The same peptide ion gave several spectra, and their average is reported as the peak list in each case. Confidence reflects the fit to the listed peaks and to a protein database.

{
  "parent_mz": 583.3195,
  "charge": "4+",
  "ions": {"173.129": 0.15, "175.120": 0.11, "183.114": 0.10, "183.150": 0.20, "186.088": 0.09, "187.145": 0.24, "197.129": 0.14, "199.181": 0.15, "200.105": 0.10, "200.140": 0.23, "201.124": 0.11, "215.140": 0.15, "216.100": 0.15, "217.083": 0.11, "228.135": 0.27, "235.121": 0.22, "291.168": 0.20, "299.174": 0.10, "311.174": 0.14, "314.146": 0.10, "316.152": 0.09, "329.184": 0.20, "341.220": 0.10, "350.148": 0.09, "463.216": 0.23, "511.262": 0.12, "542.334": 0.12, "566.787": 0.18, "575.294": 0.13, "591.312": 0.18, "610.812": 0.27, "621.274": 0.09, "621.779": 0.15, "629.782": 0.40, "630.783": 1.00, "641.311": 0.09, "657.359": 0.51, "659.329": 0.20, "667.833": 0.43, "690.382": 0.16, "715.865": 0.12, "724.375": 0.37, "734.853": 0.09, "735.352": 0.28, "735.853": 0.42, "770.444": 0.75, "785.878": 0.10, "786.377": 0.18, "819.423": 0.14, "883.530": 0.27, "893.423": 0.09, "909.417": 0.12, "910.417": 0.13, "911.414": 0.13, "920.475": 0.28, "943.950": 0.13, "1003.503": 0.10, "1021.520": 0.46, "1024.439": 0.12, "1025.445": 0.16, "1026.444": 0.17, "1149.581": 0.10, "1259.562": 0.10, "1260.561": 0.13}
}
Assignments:
- y3, 291.168
- y5, 463.216
- y6, 591.312
- y7, 690.382
- y8, 819.423
- y9, 920.475
- y10, 1021.520
- y10^2, 511.262
- y11, 1149.581
- y11^2, 575.294
- y12^2, 610.812
- y13^2, 667.833
- y14^2, 724.375
- b2, 201.124
- b5, 542.334
- b6, 657.359
- b6^2, 329.184
- b7, 770.444
- b8, 883.530
- y10-18, 1003.503
- y14-17^2, 715.865
- b2-18, 183.114
- a2, 173.129
- NA internal, 186.088
- AQ internal, 200.105
- LN-28 internal, 200.140
- LN internal, 228.135
- LNA internal, 299.174
- NAQ internal, 314.146
- ILN internal, 341.220
Best candidate: SLKNVDIILNAQTTEVKGDGSK
Estimated confidence: high
Modifications: none | Molecular formula: C99H172N28O36 | Calculated monoisotopic mass: 2329.2489 Da | Source protein: Alkyl hydroperoxide reductase subunit F (ahpF, P35340) | Position in protein: 402-423 | Protein's organism: Escherichia coli

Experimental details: The sample is from Escherichia coli. The experiment used HCD for fragmentation.